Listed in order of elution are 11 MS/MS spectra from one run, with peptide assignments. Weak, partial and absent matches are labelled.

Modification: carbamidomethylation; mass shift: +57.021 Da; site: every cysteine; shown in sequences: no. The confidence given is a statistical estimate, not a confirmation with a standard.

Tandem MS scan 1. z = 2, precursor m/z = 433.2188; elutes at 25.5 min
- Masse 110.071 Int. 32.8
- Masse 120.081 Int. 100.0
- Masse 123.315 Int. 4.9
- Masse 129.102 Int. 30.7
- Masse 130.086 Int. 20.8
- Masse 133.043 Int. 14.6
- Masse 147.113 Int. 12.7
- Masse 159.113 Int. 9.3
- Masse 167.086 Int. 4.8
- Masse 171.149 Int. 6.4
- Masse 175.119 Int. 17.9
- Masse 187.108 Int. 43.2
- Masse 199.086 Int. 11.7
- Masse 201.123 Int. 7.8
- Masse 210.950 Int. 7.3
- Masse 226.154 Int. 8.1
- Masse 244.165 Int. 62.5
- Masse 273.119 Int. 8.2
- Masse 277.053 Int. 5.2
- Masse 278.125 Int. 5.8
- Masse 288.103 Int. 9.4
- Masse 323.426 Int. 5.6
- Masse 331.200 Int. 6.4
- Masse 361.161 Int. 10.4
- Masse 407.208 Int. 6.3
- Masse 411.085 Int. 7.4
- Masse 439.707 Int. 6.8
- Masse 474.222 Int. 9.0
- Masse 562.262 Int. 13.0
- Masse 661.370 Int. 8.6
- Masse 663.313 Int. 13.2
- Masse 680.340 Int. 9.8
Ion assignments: no assignments
Peptide matches: unknown

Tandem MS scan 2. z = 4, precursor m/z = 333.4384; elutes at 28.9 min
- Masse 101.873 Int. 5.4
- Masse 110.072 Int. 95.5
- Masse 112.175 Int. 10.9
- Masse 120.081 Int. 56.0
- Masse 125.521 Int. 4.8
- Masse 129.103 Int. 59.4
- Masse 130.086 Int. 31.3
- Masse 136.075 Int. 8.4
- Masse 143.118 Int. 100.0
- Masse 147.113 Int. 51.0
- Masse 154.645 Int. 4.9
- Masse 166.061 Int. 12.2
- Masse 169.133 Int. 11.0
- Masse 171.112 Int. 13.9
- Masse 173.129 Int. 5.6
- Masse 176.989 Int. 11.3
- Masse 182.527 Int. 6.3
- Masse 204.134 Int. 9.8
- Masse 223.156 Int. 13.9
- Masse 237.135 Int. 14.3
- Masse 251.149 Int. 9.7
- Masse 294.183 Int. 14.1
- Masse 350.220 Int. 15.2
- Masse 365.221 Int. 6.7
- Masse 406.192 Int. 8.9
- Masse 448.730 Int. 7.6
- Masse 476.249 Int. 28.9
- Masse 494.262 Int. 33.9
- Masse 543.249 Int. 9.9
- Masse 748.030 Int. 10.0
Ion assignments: no assignments
Peptide matches: unassigned

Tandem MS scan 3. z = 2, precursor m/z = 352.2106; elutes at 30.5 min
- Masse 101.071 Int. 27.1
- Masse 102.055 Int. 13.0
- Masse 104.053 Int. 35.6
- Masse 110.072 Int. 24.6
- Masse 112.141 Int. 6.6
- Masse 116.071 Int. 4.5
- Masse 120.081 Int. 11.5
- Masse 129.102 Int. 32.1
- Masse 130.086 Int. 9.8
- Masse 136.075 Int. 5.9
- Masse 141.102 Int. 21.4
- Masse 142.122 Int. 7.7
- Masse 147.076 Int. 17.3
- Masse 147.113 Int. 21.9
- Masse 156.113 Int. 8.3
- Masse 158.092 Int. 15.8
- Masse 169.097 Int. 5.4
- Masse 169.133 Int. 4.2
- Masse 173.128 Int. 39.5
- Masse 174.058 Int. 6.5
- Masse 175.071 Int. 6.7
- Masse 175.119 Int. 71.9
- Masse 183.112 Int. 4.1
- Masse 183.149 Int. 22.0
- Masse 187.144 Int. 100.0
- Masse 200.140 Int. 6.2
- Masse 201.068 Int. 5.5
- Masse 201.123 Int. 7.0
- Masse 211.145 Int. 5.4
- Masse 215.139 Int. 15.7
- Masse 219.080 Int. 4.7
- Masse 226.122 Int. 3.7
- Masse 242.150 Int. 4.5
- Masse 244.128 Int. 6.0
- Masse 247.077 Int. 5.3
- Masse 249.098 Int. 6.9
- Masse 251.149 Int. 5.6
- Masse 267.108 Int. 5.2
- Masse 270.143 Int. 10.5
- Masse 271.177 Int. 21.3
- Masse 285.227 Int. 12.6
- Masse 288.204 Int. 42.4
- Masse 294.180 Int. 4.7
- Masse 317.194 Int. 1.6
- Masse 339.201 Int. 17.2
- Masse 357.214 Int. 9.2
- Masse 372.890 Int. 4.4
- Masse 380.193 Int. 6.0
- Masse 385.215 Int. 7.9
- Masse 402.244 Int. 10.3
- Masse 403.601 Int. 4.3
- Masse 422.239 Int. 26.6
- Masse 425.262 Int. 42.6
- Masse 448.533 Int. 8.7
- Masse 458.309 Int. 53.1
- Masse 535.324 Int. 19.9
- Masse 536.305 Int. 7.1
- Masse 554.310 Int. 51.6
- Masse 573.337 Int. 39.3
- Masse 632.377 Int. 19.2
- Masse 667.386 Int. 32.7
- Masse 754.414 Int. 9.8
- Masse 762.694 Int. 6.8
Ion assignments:
y(1)	147.113
y(2)	294.180
y(4)	422.239
y(5)	535.324
y(6)	632.377
b(2)	169.097
y(1)-H2O	129.102
y(1)-NH3	130.086
a(2)	141.102
imm F	120.081
Peptide matches:
  APLAGFK (highly likely, 85%)
Calculated mass: 702.4065 Da; Precursor mass error: +0.3 ppm; Intensity explained: 16%; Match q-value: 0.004; Source protein: Elongation factor 4 (lepA, S6A4P4); Order taken from the database: A4-G5

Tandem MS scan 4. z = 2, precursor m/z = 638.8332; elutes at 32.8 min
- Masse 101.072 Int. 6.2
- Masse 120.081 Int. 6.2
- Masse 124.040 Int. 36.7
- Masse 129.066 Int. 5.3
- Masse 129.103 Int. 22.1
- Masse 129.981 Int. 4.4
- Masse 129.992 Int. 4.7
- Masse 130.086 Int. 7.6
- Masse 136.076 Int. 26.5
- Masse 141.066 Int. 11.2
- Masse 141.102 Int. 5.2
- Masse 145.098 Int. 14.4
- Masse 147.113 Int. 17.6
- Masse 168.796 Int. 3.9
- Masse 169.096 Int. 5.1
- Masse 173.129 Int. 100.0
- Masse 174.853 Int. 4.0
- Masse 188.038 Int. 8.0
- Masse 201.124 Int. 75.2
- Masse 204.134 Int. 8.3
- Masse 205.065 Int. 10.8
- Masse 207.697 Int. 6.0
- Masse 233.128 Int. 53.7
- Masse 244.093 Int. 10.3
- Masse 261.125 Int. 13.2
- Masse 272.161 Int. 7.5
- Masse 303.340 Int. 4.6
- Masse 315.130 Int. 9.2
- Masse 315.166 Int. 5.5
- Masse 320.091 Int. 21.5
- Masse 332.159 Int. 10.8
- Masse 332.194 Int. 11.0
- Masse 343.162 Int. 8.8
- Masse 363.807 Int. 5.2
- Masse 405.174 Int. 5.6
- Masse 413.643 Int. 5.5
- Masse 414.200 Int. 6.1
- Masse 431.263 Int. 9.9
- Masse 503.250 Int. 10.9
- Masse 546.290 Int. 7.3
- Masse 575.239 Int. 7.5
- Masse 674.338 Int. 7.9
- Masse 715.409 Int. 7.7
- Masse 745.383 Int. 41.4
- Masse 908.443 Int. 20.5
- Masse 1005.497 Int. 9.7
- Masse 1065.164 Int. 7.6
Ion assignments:
y(1)	147.113
y(2)	204.134
y(4)	332.194
b(2)	244.093
b(3)	343.162
y(1)-H2O	129.103
y(1)-NH3	130.086
a(1)	101.072
a(3)	315.166
Peptide matches:
  QDVIM(ox)QTIAGGK (more likely than not, 80%)

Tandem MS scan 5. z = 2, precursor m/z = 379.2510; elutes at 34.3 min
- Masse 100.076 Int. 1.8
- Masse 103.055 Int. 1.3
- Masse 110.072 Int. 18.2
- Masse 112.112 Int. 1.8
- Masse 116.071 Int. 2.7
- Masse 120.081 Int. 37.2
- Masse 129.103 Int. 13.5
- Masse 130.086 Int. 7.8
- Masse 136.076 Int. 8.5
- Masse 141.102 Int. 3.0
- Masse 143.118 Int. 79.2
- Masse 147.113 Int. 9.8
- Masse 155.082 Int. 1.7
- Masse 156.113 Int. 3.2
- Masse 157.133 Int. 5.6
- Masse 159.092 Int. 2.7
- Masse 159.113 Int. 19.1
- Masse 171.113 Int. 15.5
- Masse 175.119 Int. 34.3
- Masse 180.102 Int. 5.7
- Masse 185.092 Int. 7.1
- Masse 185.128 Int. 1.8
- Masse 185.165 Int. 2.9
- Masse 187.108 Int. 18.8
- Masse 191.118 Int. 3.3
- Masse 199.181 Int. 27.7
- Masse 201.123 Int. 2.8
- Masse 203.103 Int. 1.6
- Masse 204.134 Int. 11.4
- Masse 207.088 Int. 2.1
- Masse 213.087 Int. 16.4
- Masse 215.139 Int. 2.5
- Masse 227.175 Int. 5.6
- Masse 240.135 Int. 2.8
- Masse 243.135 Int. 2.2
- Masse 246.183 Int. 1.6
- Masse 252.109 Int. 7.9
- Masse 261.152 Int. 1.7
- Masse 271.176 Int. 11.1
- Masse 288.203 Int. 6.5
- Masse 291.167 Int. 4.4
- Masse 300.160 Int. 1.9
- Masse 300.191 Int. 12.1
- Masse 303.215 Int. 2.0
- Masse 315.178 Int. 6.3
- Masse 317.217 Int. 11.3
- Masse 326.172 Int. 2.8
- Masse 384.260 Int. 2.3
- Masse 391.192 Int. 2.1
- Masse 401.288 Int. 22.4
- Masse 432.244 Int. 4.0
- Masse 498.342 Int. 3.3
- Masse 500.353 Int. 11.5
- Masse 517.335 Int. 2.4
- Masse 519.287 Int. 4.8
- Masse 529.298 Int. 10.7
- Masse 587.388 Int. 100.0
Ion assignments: no assignments
Peptide matches: not identified

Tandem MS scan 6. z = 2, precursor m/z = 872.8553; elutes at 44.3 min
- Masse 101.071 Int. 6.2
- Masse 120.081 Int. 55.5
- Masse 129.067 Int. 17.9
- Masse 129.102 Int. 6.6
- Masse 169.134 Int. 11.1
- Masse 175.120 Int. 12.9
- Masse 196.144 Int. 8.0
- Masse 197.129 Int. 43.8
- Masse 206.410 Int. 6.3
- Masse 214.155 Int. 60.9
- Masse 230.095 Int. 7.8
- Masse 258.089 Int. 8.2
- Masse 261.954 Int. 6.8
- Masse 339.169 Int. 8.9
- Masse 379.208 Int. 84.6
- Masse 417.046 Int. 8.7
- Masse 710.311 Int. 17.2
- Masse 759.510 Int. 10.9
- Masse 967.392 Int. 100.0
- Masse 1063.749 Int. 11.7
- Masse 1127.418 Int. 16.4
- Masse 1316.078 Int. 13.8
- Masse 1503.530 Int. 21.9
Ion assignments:
y(1)	175.120
y(3)	379.208
y(6)	710.311
y(8)	967.392
y(9)	1127.418
b(3)-H2O	339.169
a(1)	101.071
a(2)	214.155
int(CP-CO)	230.095
int(CP)	258.089
imm F	120.081
Peptide matches:
  QIDFNCPCSEDGFR (highly likely, 90%)
Calculated mass: 1743.6981 Da; Precursor mass error: -1.2 ppm; Intensity explained: 69%; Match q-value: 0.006; Source protein: Heat shock protein 34 (TPE_0785, S6A362); Order taken from the database: Q1-N5, P7-C8, S9-D11, G12-F13

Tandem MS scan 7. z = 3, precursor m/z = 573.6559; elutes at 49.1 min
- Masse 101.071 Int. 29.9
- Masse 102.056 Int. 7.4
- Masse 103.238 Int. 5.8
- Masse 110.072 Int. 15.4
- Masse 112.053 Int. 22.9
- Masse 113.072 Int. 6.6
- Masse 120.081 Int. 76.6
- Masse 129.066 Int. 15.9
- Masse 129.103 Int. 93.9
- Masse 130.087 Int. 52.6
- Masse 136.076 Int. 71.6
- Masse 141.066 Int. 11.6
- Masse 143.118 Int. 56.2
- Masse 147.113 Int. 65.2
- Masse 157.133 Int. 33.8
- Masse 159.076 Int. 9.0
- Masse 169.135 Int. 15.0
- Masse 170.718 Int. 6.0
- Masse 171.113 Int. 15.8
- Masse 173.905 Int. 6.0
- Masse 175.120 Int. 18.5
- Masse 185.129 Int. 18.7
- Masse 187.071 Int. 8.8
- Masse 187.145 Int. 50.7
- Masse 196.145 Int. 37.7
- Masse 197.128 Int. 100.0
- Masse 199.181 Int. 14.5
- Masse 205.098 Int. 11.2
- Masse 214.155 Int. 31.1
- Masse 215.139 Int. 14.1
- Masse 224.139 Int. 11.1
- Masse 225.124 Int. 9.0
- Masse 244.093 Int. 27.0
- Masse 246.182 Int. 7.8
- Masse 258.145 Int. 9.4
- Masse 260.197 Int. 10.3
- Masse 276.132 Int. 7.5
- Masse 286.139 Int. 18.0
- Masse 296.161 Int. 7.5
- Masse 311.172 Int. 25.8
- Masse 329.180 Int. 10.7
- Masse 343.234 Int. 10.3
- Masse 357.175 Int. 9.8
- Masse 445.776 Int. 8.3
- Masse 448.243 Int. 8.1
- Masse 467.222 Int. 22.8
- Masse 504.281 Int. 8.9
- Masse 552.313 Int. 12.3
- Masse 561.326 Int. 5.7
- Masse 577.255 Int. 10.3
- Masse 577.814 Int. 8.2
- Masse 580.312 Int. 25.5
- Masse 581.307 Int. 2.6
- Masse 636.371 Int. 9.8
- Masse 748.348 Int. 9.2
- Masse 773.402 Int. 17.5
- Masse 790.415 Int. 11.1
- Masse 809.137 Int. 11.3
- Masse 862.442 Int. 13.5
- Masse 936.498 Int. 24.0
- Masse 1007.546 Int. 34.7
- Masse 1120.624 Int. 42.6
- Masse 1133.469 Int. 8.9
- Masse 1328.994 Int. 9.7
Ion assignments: no assignments
Peptide matches: unidentified

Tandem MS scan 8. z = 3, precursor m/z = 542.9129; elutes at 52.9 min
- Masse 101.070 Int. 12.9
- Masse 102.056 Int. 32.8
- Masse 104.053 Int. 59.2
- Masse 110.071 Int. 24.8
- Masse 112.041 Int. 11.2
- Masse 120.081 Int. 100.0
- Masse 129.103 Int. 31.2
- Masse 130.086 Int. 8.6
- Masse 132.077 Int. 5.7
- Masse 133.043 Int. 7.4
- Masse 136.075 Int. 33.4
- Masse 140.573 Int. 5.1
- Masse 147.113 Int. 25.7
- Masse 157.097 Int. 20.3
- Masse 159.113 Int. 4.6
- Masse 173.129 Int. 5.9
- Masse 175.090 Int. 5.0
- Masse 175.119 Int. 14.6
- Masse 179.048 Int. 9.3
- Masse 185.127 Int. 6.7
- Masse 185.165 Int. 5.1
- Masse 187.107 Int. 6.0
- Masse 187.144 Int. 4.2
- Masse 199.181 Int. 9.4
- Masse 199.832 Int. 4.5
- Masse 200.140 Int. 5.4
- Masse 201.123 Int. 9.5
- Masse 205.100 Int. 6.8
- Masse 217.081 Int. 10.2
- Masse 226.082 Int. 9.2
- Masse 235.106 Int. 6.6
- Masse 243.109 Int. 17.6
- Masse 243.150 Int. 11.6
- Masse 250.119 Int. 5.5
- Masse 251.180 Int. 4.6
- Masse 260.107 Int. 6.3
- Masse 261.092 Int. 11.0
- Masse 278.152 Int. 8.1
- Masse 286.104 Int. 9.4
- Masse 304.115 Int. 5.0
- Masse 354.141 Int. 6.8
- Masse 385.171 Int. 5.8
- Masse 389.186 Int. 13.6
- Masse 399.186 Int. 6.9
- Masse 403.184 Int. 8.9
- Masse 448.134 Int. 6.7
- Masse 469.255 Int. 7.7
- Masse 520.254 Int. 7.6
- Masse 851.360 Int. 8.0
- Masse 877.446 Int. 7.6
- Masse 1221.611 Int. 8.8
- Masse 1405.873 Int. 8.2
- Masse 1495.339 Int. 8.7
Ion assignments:
y(1)	147.113
y(2)	278.152
y(4)	520.254
y(7)	851.360
b(2)	187.107
b(4)	403.184
y(1)-H2O	129.103
y(1)-NH3	130.086
y(3)-NH3	389.186
b(4)-H2O	385.171
a(2)	159.113
int(SES-H2O)	286.104
int(SES)	304.115
imm Q	101.070
imm E	102.056
imm M	104.053
Peptide matches:
  VSESIMEAMENQMK (highly likely, 90%)
Calculated mass: 1625.7099 Da; Precursor mass error: +4.3 ppm; Intensity explained: 36%; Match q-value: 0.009; Source protein: Band 7 protein (TPE_0773, S6A861); Order taken from the database: V1-S2, E3-S4, I5-E7, A8-E10, N11-Q12

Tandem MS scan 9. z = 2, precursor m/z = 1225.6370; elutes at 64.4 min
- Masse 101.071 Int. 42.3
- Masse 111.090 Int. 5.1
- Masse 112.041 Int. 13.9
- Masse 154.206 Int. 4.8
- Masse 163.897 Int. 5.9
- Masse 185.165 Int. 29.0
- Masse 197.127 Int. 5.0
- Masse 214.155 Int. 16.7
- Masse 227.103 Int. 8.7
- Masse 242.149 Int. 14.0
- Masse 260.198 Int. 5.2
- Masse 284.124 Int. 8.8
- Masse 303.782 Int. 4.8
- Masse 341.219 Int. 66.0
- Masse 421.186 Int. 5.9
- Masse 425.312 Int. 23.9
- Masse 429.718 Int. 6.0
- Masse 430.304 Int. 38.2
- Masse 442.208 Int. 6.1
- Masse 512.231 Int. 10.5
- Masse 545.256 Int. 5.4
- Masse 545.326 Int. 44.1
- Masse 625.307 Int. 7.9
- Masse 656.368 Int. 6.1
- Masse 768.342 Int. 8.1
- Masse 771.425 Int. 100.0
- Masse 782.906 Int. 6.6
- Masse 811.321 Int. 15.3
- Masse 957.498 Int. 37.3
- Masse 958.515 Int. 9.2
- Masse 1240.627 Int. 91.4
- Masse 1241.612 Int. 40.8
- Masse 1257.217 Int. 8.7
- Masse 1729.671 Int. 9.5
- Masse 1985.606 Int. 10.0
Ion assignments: no assignments
Peptide matches: unidentified

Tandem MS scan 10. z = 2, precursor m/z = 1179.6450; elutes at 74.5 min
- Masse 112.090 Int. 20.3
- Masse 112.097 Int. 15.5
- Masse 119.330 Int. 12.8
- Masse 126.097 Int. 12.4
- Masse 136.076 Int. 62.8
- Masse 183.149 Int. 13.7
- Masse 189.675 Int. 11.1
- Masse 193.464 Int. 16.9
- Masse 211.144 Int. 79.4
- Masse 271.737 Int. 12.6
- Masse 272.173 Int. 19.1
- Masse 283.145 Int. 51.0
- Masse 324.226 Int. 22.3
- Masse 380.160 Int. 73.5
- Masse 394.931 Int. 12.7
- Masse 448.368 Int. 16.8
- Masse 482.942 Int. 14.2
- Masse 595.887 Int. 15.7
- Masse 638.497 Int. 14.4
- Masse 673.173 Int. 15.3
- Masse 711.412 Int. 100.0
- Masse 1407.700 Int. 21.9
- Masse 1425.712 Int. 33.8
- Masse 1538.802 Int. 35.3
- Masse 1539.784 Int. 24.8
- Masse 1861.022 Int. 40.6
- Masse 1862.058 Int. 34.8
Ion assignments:
y(2)	272.173
y(7)	711.412
y(14)	1425.712
y(15)	1538.802
y(18)	1862.058
y(14)-H2O	1407.700
b(3)-H2O	380.160
a(2)	283.145
int(PL-CO)	183.149
int(PL)	211.144
int(PLI)	324.226
imm Y	136.076
Peptide matches:
  YFSVPLIIENSGDLVPSAAIPR (about even, 60%)

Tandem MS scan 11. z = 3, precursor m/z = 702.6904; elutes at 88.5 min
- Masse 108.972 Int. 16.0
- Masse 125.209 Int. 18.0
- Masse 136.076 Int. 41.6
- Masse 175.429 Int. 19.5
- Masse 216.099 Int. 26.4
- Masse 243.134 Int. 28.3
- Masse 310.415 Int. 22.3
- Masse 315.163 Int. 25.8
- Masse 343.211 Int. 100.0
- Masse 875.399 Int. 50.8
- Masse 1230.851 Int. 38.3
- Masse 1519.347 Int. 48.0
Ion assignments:
y(3)	343.211
y(8)	875.399
b(2)	216.099
b(3)	315.163
int(IE)	243.134
imm Y	136.076
Peptide matches:
  TNVIEVALDYLSCGIDPAR (about even, 60%)

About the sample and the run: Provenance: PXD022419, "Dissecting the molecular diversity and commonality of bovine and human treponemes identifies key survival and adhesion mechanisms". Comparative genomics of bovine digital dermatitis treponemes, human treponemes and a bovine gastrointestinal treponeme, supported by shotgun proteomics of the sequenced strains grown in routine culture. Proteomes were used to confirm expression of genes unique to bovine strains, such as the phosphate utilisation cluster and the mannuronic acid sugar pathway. Recorded for this sample: organism: Treponema pedis; material: cell pellet. Protein digestion was performed with trypsin. The mass spectrometer used for acquisition was Q Exactive.